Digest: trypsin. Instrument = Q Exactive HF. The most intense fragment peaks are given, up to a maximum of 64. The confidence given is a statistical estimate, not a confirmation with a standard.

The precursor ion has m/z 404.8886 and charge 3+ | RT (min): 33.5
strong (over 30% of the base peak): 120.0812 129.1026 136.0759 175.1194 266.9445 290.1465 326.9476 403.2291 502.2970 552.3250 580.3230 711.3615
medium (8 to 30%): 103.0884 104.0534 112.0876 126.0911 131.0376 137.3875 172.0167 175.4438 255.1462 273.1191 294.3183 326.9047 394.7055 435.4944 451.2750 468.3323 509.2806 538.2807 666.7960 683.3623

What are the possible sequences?
SPRPAAMVLDR
Confidence: 99%

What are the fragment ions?
immonium M	104.0534
immonium R-NH3	112.0876
y1	175.1194
b5(2+)	255.1462
y2-NH3	273.1191
y2	290.1465
y3	403.2291
y4	502.2970
b5	509.2806
a6	552.3250
b6	580.3230
a7	683.3623
b7	711.3615

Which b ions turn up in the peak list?
b5, b6 and b7.

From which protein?
Netrin-4 (NTN4, Q9HB63), residues 136 to 146.